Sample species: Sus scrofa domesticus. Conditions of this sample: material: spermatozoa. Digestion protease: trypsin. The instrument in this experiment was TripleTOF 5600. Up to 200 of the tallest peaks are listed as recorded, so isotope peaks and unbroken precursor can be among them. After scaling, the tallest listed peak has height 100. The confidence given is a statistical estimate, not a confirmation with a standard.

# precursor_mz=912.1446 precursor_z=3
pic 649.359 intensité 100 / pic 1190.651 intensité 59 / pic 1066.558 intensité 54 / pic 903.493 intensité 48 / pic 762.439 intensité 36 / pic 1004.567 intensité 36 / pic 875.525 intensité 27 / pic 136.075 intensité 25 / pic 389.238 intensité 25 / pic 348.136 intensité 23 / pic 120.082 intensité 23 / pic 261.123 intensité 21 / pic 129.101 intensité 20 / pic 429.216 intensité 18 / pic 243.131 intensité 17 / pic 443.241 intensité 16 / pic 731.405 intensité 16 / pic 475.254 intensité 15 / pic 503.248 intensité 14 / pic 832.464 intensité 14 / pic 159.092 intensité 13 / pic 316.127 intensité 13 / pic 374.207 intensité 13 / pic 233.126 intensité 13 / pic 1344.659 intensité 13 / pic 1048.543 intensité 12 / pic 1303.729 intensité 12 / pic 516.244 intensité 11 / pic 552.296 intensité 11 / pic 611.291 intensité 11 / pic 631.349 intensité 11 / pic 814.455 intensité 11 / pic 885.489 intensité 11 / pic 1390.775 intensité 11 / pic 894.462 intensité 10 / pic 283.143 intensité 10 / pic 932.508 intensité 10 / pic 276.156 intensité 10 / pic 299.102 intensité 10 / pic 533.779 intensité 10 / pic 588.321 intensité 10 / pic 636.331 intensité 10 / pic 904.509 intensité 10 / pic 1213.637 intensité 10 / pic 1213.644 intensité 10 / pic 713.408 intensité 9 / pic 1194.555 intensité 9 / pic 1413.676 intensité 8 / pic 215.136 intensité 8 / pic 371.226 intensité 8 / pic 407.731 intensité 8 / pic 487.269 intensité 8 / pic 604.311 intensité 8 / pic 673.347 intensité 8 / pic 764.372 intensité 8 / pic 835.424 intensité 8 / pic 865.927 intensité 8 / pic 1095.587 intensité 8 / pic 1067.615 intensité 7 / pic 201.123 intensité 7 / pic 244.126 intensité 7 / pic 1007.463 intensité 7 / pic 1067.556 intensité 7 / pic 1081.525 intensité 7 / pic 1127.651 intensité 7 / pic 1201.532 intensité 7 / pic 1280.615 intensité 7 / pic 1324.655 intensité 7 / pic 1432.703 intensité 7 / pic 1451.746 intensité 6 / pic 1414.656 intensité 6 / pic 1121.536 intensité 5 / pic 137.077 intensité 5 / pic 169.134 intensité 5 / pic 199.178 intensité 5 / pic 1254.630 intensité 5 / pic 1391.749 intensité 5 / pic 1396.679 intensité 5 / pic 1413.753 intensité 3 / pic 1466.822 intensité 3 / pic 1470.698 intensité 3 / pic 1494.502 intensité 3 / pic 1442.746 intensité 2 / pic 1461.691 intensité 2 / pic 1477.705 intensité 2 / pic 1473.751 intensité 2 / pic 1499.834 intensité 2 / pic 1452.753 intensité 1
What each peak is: 276.156 (y(2) +EK) | 389.238 (y(3) +L) | 552.296 (y(4) +Y) | 649.359 (y(5) +P) | 762.439 (y(6) +L) | 875.525 (y(7) +I) | 1004.567 (y(8) +E) | 1190.651 (y(9) +W) | 1303.729 (y(10) +L) | 1390.775 (y(11) +S) | 731.405 (b(7)) | 832.464 (b(8) +T) | 903.493 (b(9) +A) | 1066.558 (b(10) +Y) | 533.779 (b(10)^2) | 1213.637 (b(11) +F) | 1344.659 (b(12) +M) | 865.927 (b(15)^2 +SLW) | 129.101 (y(1)-H2O) | 371.226 (y(3)-H2O) | 631.349 (y(5)-H2O) | 713.408 (b(7)-H2O) | 814.455 (b(8)-H2O) | 407.731 (b(8)-H2O^2) | 885.489 (b(9)-H2O) | 443.241 (b(9)-H2O^2) | 1048.543 (b(10)-H2O) | 1413.676 (b(13)-H2O) | 1414.656 (b(13)-NH3) | 764.372 (b(14)-NH3^2) | 201.123 (internal SL) | 233.126 (internal PY-CO) | 261.123 (internal PY) | 316.127 (internal WE) | 374.207 (internal LPY) | 429.216 (internal LWE) | 503.248 (internal PYLE) | 516.244 (internal SLWE) | 120.082 (Imm-F) | 136.075 (Imm-Y) | 159.092 (Imm-W) | 137.077 (Imm-Y iso1) | 1067.556 (b(10) iso1)
What it could be: {"ATYKPVATAYFMSLWEILPYLEK": "99%"}
Mods: none
Molecular formula: C133H196N26O34S
Precursor mass error: -0.3 ppm
Cleavages seen: 15 of 22
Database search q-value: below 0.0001
Observed mass: 2733.412 Da